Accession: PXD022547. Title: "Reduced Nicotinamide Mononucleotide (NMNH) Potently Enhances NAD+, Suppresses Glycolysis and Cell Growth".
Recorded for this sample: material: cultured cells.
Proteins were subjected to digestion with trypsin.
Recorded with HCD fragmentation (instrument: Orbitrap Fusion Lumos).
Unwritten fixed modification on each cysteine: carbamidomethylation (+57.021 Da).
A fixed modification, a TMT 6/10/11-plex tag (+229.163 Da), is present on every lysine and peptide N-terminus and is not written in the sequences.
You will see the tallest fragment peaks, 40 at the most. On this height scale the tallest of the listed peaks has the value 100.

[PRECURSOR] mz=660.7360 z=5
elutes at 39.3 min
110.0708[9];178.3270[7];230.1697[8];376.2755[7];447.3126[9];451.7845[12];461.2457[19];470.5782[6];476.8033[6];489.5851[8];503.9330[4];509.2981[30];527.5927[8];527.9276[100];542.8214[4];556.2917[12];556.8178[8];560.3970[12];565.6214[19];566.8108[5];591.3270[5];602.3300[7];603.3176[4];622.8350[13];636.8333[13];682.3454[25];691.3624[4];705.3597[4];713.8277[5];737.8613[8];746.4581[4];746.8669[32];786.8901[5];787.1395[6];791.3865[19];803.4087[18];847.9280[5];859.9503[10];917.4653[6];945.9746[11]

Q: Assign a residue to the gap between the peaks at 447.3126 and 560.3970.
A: gap=113.0844; residue=leucine or isoleucine (L/I); residue mass=113.0841

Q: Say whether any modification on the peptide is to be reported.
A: The answer is no.

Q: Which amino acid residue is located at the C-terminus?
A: Lysine, written K.

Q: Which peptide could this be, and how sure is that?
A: {"VHKECCHGDLLECADDRADLAK": "99%"}

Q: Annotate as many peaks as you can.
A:
b9^3	527.93
y11^2	746.87
y7^2	509.30
y10^2	682.35
b10^3	565.62
b9^2	791.39
y12^2	803.41
b6^2	636.83
y6^2	451.78
y3	560.40
y15^2	945.97
y13^2	859.95
imm. H	110.07
y2	447.31
tag ion	230.17
b5^2	556.82
b8^3	489.59
y11-18^2	737.86
y9^2	602.33
y1	376.28
y14^2	917.47
b4^2	476.80
b7^3	470.58
y8^2	566.81
b10^2	847.93
y5	746.46
b7^2	705.36
b11^3	603.32

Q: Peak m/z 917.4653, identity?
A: The annotation at m/z 917.4653 is y14^2, which stands for the last 14 residues (DLLECADDRADLAK), charge 2+.

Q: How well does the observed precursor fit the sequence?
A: The m/z calculates to 660.7366, so the error is -0.9 ppm.